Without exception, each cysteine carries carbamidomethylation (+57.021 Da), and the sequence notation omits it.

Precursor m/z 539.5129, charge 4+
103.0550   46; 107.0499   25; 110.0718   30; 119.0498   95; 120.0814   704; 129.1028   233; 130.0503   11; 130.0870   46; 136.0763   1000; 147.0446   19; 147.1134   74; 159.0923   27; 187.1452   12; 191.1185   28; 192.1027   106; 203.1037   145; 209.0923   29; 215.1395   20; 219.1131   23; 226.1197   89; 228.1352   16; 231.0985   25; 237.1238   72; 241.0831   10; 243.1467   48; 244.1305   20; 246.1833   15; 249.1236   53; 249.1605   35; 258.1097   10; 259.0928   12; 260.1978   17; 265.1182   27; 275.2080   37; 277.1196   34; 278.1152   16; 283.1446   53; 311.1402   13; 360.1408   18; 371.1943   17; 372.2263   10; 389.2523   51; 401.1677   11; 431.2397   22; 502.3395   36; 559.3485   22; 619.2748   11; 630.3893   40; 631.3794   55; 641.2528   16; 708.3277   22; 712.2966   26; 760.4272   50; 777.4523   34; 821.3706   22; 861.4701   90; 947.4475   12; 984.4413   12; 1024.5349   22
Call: YTDKEAFEFYTEQ[Deamidated]INKK
Confidence: strong
Modified residues: deamidation on Q13
Monoisotopic mass: 2154.0157 Da
Mass error: +3.1 ppm
Matched intensity: 79%
Cleavages seen: 11 of 16
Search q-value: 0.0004
Protein match: Autoinducer 2 aldolase (HMPREF9195_00530, A0AA87NNM2)
Observed mass: 2154.022 Da
Assigned peaks:
mz,ion
136.0763,imm. Y
120.0814,imm. F
129.1028,y1-H2O
203.1037,int(TE-CO)
861.4701,y7
147.1134,y1
237.1238,a2
631.3794,y5
249.1236,int(FE-CO)
283.1446,int(FY-CO)
389.2523,y3
760.4272,y6
243.1467,int(NK)
130.0870,y1-NH3
275.2080,y2
502.3395,y4
277.1196,int(FE)
191.1185,int(AF-CO)
265.1182,b2
231.0985,int(TE)
219.1131,int(AF)
1024.5349,y8
431.2397,y7²⁺
708.3277,b6
244.1305,int(DK)
360.1408,int(TEQ[Deamidated])
228.1352,int(IN)
311.1402,int(FY)
259.0928,int(EQ[Deamidated])
984.4413,b8
619.2748,b5-H2O
241.0831,int(EQ[Deamidated]-H2O)
372.2263,y3-NH3

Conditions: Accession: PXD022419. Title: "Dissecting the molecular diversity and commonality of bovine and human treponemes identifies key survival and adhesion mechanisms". Sample conditions: organism: Treponema sp. T19; material: cell pellet. Protein cleavage by trypsin. Data acquired on Q Exactive.